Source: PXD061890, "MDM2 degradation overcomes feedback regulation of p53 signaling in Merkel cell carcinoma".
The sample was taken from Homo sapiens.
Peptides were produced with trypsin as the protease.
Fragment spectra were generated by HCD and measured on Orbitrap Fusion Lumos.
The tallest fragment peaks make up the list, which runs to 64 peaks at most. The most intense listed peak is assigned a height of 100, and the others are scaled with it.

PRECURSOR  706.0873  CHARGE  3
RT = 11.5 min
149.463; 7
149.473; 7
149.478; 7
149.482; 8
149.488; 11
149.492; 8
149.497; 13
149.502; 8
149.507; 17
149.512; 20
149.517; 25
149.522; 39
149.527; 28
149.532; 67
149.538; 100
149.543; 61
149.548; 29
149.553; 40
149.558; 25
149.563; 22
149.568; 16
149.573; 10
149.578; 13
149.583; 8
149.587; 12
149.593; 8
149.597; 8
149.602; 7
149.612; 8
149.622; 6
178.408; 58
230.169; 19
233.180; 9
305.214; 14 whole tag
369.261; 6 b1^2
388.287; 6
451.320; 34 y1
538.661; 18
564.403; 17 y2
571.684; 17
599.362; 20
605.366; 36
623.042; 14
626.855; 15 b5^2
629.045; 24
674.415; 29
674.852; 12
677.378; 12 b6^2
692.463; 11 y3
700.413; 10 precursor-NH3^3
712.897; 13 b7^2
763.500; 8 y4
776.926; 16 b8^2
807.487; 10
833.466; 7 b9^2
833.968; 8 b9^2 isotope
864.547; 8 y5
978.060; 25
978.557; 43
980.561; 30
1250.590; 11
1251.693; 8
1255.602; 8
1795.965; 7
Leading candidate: [TMTpro]-K[TMTpro]QEEETAQLK[TMTpro]
Reliability: good
Modified residues: a TMTpro tag on the N-terminus, a TMTpro tag on K1 and a TMTpro tag on K10
Elemental formula: C74[13C]21H161N17[15N]6O29
Error: +2.1 ppm
Share of listed intensity explained: 15%
Bond coverage: 6 of 9
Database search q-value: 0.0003
Taxon: Homo sapiens
Measured neutral mass: 2115.240 Da